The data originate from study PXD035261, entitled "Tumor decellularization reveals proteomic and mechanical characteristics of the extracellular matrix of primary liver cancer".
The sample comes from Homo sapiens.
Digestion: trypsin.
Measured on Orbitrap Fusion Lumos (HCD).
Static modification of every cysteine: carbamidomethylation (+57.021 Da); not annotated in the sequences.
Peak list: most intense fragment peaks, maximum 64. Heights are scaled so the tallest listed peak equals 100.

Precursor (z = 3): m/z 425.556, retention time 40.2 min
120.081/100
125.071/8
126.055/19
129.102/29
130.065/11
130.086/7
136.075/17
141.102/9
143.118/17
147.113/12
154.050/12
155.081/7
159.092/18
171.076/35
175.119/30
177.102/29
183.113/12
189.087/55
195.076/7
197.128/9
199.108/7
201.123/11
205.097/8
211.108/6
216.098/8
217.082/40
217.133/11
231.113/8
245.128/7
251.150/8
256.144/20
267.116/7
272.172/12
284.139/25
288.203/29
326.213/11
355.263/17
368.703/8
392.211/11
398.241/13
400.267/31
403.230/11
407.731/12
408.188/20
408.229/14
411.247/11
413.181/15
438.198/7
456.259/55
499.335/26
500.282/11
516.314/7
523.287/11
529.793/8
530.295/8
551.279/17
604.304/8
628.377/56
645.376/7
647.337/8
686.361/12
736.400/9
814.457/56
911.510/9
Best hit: SEFPWEVPRK (99%)
PTMs: none
Intensity explained: 54%
Backbone bonds with an ion: 7 of 9
From protein: S-adenosylmethionine synthase isoform type-1 (MAT1A, Q00266)
Taxon: Homo sapiens
Precursor neutral mass: 1273.646 Da
Fragment annotation:
imm(F): 120.081
y1-H2O: 129.102
y1-NH3: 130.086
y1: 147.113
imm(W): 159.092
a2: 189.087
int. VP: 197.128
b2: 217.082
int. FP-CO: 217.133
int. FP: 245.128
int. PW-CO: 256.144
int. PW: 284.139
y3: 400.267
y6^2: 407.731
int. PWE: 413.181
y7^2: 456.259
y4: 499.335
y8^2: 529.793
y8^2 M+1: 530.295
y5: 628.377
y6: 814.457
y7: 911.510